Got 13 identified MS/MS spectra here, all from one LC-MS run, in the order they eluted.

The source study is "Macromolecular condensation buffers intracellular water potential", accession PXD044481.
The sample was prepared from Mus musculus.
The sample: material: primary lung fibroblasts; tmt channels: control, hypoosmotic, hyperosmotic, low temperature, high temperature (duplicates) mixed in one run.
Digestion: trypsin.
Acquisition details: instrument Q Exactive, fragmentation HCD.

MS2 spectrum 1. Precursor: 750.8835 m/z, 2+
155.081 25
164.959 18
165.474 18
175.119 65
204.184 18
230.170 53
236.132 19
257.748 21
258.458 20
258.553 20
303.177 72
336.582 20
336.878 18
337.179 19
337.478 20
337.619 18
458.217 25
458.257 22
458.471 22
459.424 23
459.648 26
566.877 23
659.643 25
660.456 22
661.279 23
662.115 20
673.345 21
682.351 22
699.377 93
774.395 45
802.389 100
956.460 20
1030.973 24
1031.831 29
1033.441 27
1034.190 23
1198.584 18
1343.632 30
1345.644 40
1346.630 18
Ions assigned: 175.119 y1 | 230.170 whole tag | 303.177 y2 | 458.257 b3 | 673.345 b6 | 682.351 y6-17 | 699.377 y6 | 774.395 a7 | 802.389 b7 | 956.460 b9 | 1198.584 b11
Leading candidate: [TMT6plex]-GGNASGEPGLEQR
Assignment confidence: very strong, 99%

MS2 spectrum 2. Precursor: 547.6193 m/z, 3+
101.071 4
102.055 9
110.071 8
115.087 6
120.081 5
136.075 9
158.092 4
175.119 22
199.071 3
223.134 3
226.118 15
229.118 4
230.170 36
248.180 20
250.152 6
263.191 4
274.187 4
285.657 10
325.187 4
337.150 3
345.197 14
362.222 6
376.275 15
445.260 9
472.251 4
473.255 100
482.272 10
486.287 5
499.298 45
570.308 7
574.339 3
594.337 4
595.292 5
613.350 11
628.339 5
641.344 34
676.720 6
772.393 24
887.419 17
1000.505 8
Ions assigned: 101.071 imm(Q) | 102.055 imm(E) | 158.092 y1-17 | 175.119 y1 | 226.118 int(QP) | 229.118 int(LD) | 230.170 whole tag | 250.152 y4^2+ | 274.187 y2 | 325.187 int(PQV) | 345.197 b1 | 445.260 a2 | 473.255 b2 | 482.272 y4-17 | 499.298 y4 | 570.308 b3 | 613.350 a4 | 628.339 y5 | 641.344 b4 | 772.393 y7 | 887.419 y8 | 1000.505 y9
Leading candidate: [TMT6plex]-DQPALDGSEPQVR
Assignment confidence: very strong, 99%

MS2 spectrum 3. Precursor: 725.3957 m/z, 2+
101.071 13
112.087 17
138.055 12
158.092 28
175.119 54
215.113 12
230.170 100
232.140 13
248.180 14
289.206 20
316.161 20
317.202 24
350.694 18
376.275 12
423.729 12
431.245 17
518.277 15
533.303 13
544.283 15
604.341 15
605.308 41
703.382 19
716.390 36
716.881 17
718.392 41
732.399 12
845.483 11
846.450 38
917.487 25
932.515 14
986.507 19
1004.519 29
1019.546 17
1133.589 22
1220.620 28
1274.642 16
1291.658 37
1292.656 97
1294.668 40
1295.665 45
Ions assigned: 101.071 imm(Q) | 112.087 imm(R-17) | 158.092 y1-17 | 175.119 y1 | 215.113 y2-17 | 230.170 whole tag | 232.140 y2 | 289.206 a1 | 316.161 y3-17 | 317.202 b1 | 431.245 b2 | 518.277 b3 | 533.303 y5 | 604.341 y6 | 605.308 b4 | 716.390 parent-18^2+ | 716.881 parent-17^2+ | 718.392 b5 | 732.399 y7 | 845.483 y8 | 846.450 b6 | 917.487 b7 | 932.515 y9 | 986.507 b8-18 | 1004.519 b8 | 1019.546 y10 | 1133.589 y11
Leading candidate: [TMT6plex]-SNSSLQASLTGR
Assignment confidence: very strong, 99%

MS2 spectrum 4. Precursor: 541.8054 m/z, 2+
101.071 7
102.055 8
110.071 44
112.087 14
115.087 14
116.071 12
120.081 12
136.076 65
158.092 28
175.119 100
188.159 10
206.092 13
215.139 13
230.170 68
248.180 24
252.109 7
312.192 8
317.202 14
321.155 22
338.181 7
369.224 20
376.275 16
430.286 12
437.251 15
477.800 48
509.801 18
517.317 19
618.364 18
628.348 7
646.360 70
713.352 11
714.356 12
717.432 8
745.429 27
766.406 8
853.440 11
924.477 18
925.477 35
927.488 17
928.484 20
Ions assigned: 102.055 imm(E) | 112.087 imm(R-17) | 136.076 imm(Y) | 158.092 y1-17 | 175.119 y1 | 230.170 whole tag | 317.202 b1 | 321.155 y2-17 | 338.181 y2 | 430.286 b2 | 437.251 y3 | 517.317 b3 | 618.364 a4 | 628.348 b4-18 | 646.360 b4 | 717.432 a5 | 745.429 b5 | 766.406 y6
Leading candidate: [TMT6plex]-SLSEVYR
Assignment confidence: very strong, 99%

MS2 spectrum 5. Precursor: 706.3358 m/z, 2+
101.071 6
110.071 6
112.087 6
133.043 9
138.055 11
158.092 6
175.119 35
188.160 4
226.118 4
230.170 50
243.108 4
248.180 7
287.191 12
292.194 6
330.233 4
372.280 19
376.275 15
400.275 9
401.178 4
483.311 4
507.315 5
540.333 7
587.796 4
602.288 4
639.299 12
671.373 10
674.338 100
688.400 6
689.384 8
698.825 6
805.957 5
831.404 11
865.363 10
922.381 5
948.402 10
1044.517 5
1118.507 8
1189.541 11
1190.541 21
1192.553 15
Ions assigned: 112.087 imm(R-17) | 133.043 imm(C(cam)) | 158.092 y1-17 | 175.119 y1 | 230.170 whole tag | 287.191 b1 | 372.280 a2 | 400.275 b2 | 401.178 y3-17 | 483.311 b3-64 | 540.333 b4-64 | 671.373 b5-64 | 674.338 parent-64^2+ | 831.404 b6-64 | 865.363 y7 | 948.402 y8-64 | 1044.517 b8-64
Leading candidate: [TMT6plex]-GLM[Oxidation]GMC[Carbamidomethyl]VNER
Assignment confidence: strong, 85%

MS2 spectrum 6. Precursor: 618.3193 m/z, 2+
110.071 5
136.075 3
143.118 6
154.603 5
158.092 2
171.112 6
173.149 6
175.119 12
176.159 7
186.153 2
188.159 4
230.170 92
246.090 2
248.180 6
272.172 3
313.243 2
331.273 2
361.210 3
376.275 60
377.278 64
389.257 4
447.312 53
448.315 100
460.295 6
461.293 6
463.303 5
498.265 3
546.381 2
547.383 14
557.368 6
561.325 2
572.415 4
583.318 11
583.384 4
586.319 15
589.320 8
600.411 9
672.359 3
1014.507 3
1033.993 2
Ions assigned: 158.092 y1-17 | 175.119 y1 | 230.170 whole tag | 361.210 b1 | 561.325 a3 | 583.318 y5-64 | 586.319 parent-64^2+ | 589.320 b3 | 672.359 b4-64
Leading candidate: [TMT6plex]-MIDM[Oxidation]PVER
Assignment confidence: strong, 90%

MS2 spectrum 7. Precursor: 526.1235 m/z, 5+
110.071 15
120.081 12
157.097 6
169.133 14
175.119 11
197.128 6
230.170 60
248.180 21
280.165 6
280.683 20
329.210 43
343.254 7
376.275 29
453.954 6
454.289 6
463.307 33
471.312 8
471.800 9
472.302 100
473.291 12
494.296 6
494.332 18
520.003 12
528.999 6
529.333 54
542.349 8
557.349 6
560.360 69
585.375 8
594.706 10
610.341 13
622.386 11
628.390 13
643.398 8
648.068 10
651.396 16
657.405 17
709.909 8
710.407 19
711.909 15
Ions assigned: 169.133 int(PV-28) | 197.128 int(PV) | 230.170 whole tag | 280.683 y3^2+ | 329.210 y4^2+ | 343.254 b1 | 376.275 y1 | 454.289 b2-17 | 463.307 y2 | 471.312 b2 | 472.302 b4^2+ | 473.291 int(K[TMT6plex]D) | 529.333 b8^3+ | 542.349 y3-18 | 560.360 y3 | 594.706 b10^3+ | 628.390 b11^3+ | 643.398 int(PSTK[TMT6plex]) | 657.405 parent^4+
Leading candidate: [TMT6plex]-IQK[TMT6plex]DPSTK[TMT6plex]PVTSPPSK[TMT6plex]
Assignment confidence: very strong, 99%

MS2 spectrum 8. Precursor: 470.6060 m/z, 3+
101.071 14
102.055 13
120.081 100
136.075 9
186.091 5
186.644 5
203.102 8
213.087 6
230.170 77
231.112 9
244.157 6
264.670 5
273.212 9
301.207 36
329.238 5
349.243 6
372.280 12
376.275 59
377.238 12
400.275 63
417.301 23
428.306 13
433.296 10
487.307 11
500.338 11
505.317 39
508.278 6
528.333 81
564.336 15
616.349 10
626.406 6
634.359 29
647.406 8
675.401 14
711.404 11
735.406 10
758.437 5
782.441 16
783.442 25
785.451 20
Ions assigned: 101.071 imm(Q) | 102.055 imm(E) | 120.081 imm(F) | 230.170 whole tag | 244.157 y2-18^2+ | 273.212 a1 | 301.207 b1 | 372.280 a2 | 376.275 y1 | 400.275 b2 | 487.307 y2-18 | 500.338 a3 | 505.317 y2 | 528.333 b3 | 616.349 y3-18 | 634.359 y3 | 647.406 a4 | 675.401 b4 | 735.406 y4 | 758.437 b5-18
Leading candidate: [TMT6plex]-AVQFTEEK[TMT6plex]
Assignment confidence: very strong, 99%

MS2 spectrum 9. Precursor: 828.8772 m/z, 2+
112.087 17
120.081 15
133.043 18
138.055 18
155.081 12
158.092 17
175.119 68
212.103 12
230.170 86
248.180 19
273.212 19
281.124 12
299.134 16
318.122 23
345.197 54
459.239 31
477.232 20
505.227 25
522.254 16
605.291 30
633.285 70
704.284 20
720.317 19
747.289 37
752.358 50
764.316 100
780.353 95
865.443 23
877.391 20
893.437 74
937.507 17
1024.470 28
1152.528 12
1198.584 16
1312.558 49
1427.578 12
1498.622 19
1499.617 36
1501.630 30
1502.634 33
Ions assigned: 112.087 imm(R-17) | 120.081 imm(F) | 133.043 imm(C(cam)) | 155.081 int(PG) | 158.092 y1-17 | 175.119 y1 | 212.103 int(PGG) | 230.170 whole tag | 299.134 int(PGGS) | 318.122 y2-17 | 345.197 b1 | 477.232 a2 | 505.227 b2 | 605.291 a3 | 633.285 b3 | 747.289 y7-17 | 752.358 a4 | 764.316 y7 | 780.353 b4 | 865.443 a5 | 893.437 b5 | 1024.470 y9 | 1152.528 y10 | 1312.558 y11
Leading candidate: [TMT6plex]-DC[Carbamidomethyl]QFLPGGSMC[Carbamidomethyl]R
Assignment confidence: very strong, 99%

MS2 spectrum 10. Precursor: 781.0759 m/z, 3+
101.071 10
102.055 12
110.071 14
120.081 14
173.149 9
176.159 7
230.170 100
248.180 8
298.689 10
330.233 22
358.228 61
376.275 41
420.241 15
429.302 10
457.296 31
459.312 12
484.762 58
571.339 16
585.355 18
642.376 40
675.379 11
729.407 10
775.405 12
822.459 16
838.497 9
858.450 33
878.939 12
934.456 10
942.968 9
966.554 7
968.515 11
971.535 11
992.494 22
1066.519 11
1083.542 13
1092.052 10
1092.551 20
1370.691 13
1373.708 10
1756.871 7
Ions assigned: 101.071 imm(Q) | 102.055 imm(E) | 120.081 imm(F) | 230.170 whole tag | 330.233 a1 | 358.228 b1 | 376.275 y1 | 420.241 y4^2+ | 429.302 a2 | 457.296 b2 | 484.762 y5^2+ | 585.355 b3 | 642.376 b4 | 675.379 y3-17 | 729.407 b5 | 775.405 parent-17^3+ | 858.450 b6 | 878.939 y13^2+ | 934.456 y14-17^2+ | 942.968 y14^2+ | 968.515 y5 | 971.535 b7 | 992.494 y15^2+ | 1066.519 y6-17 | 1083.542 y6 | 1370.691 y9 | 1373.708 b11 | 1756.871 y13
Leading candidate: [TMT6plex]-QVQGSEISSIDEFC[Carbamidomethyl]RK[TMT6plex]
Assignment confidence: very strong, 99%

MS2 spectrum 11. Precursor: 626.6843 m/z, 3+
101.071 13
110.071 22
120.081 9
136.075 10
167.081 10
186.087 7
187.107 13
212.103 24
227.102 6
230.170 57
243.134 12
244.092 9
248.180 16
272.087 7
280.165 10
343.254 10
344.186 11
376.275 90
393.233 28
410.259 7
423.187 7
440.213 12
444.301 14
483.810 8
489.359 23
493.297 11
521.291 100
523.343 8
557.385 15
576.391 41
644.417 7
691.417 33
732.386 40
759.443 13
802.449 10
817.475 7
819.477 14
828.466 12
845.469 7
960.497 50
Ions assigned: 101.071 imm(Q) | 136.075 imm(Y) | 212.103 int(PN) | 230.170 whole tag | 244.092 int(QD) | 376.275 y1 | 393.233 b1 | 440.213 int(PNID) | 489.359 y2 | 493.297 a2 | 521.291 b2 | 576.391 y3 | 691.417 y4 | 732.386 b4 | 802.449 y5-17 | 817.475 a5 | 819.477 y5 | 845.469 b5 | 960.497 b6
Leading candidate: [TMT6plex]-YQPNIDVQDSIK[TMT6plex]
Assignment confidence: very strong, 99%

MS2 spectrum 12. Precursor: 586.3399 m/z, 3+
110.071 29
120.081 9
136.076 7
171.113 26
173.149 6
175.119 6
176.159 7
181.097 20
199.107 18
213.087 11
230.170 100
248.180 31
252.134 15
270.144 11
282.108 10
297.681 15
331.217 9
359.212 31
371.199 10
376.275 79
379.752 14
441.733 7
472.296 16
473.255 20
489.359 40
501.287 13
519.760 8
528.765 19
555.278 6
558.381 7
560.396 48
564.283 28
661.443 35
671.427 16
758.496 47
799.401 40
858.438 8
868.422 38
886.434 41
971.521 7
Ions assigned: 171.113 int(PT-28) | 181.097 int(PT-18) | 199.107 int(PT) | 213.087 int(DP) | 230.170 whole tag | 252.134 int(PTA-18) | 270.144 int(PTA) | 331.217 a1 | 359.212 b1 | 376.275 y1 | 379.752 y5^2+ | 472.296 b2 | 489.359 y2 | 560.396 y3 | 661.443 y4 | 758.496 y5 | 799.401 b5 | 858.438 a6 | 868.422 b6-18 | 886.434 b6
Leading candidate: [TMT6plex]-EIDPDSIPTAIK[TMT6plex]
Assignment confidence: very strong, 99%

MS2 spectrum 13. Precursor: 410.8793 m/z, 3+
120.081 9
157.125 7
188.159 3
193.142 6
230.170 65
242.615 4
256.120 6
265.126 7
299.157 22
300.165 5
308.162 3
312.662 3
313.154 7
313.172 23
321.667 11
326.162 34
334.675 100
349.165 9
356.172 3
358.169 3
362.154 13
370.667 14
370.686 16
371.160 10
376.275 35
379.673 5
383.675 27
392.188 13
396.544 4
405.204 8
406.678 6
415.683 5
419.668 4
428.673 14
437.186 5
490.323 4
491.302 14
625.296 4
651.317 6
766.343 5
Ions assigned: 230.170 whole tag | 376.275 y1 | 405.204 parent-17^3+ | 490.323 y2
Leading candidate: [Acetyl]-M[Oxidation]PLPEDNK[TMT6plex]
Assignment confidence: strong, 90%